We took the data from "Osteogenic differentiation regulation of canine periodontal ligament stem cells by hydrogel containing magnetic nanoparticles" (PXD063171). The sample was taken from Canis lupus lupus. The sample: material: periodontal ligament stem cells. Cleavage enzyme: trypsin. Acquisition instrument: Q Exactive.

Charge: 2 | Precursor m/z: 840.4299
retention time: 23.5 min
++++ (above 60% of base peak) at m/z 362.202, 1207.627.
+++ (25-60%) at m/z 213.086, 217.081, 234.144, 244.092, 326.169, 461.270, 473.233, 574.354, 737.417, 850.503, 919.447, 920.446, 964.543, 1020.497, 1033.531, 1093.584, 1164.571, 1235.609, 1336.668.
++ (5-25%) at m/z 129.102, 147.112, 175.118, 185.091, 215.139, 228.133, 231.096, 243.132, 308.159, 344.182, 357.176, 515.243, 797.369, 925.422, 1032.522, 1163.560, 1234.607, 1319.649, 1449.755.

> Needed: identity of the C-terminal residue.
Lysine, K.

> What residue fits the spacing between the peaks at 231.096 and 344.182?
The difference is 113.086, which corresponds to leucine or isoleucine (L/I), residue mass 113.084.

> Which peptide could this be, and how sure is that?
{"ETLENENLYLVGASK": "high"}

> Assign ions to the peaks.
mz,ion
129.102,y1-H2O
147.112,y1
213.086,b2-H2O
215.139,internal-TL
228.133,internal-NL
231.096,b2
234.144,y2
243.132,internal-LE
244.092,internal-EN
326.169,b3-H2O
344.182,b3
357.176,internal-LEN
362.202,y4
461.270,y5
574.354,y6
737.417,y7
850.503,y8
925.422,b8-H2O
964.543,y9
1093.584,y10
1207.627,y11
1319.649,y12-NH3
1336.668,y12
1449.755,y13

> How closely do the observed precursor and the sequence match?
The deviation from the calculated m/z of 840.4280 is +2.3 ppm.

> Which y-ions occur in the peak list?
y1, y2, y4, y5, y6, y7, y8, y9, y10, y11, y12 and y13.

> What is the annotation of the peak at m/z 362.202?
The ion y4 accounts for m/z 362.202: the last 4 residues (GASK), charge 1+.